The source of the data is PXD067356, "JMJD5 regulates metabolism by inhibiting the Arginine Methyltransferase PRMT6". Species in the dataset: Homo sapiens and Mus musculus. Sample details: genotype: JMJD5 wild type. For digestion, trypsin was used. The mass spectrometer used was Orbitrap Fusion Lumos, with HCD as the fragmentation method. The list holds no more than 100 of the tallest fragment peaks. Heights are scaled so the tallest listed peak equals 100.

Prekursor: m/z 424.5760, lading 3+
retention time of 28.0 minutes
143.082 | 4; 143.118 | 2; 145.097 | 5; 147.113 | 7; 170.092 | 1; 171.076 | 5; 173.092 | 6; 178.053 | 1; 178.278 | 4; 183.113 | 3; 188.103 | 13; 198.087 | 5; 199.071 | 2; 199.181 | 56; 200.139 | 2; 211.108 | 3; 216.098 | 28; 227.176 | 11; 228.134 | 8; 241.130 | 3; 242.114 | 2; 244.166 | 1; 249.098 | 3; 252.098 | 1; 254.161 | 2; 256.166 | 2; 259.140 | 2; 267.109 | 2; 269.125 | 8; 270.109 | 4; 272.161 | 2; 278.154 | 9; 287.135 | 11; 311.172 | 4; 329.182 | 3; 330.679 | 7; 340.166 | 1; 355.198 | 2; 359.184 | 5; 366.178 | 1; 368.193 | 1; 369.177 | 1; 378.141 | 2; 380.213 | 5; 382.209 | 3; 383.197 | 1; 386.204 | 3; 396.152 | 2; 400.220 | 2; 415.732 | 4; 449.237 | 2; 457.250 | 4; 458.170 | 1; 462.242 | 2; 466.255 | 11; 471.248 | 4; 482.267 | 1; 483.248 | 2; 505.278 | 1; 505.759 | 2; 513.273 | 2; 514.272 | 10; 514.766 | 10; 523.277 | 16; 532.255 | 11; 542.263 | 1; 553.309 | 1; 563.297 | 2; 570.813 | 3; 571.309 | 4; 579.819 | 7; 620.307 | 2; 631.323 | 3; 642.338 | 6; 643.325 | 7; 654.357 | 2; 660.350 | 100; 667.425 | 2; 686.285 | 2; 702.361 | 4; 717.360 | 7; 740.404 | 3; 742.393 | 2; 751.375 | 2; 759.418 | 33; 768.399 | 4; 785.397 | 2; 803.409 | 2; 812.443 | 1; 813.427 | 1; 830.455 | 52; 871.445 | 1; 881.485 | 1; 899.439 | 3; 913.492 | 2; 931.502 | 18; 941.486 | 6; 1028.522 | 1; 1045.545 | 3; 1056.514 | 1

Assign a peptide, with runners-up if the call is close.
1. LLNTAVPREMK (prob. 0.99)

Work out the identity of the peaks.
660.35 (y5); 199.18 (a2); 830.46 (y7); 759.42 (y6); 216.10 (internal NT); 931.50 (y8); 523.28 (y9^2); 188.10 (internal NT-28); 466.26 (y8^2); 287.14 (internal NTA); 227.18 (b2); 514.27 (y9-18^2); 514.77 (y9-17^2); 278.15 (y2); 269.13 (internal NTA-18); 228.13 (internal LN); 147.11 (y1); 330.68 (y5^2); 643.33 (y5-17); 579.82 (y10^2); 173.09 (internal TA); 642.34 (y5-18); 380.21 (y6^2); 198.09 (internal NT-18); 145.10 (internal TA-28); 457.25 (y8-18^2); 311.17 (y8^3); 571.31 (y10-17^2); 415.73 (y7^2); 1045.55 (y9); 329.18 (internal LNT); 570.81 (y10-18^2); 386.20 (internal NTAV); 563.30 (y4); 272.16 (internal TAV); 913.49 (y8-18); 400.22 (internal LNTA); 742.39 (y6-17); 254.16 (internal PR); 200.14 (internal LN-28); 812.44 (y7-18); 813.43 (y7-17); 1028.52 (y9-17)